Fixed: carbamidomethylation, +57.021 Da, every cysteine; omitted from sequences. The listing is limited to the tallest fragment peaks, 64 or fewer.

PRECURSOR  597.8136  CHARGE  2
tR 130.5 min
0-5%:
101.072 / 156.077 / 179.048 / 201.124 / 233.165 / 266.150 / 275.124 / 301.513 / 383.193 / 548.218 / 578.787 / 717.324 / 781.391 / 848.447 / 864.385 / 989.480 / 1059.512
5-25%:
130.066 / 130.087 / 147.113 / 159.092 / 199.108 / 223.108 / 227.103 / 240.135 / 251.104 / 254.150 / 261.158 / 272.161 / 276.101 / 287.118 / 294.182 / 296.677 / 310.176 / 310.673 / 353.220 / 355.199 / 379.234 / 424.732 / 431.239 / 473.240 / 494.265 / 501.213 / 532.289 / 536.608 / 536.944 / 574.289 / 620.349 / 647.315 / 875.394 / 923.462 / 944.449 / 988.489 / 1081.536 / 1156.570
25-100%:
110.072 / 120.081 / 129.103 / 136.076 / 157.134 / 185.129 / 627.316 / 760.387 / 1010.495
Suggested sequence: LASYIDTHFK, high
PTMs: none
Theoretical neutral mass: 1193.6081 Da
Bonds covered: 8 of 9
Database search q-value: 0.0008
Observed mass: 1193.613 Da
Cleavage: one end was not made by the enzyme
Fragment ions: imm H (110.072); imm F (120.081); y1-H2O (129.103); y1-NH3 (130.087); imm Y (136.076); y1 (147.113); a2 (157.134); b2 (185.129); SY-CO internal (223.108); SY internal (251.104); b3-H2O (254.150); b3 (272.161); y2 (294.182); y3 (431.239); DTHF internal (501.213); y4 (532.289); y5 (647.315); y7 (923.462); y8 (1010.495); y9 (1081.536)

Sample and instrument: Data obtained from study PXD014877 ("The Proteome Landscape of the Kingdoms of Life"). Experimental condition: organism: Gallus gallus; fraction: high-pH fraction 7. The proteins were cleaved with trypsin. Peptides were fragmented with HCD and the spectra were recorded on Q Exactive.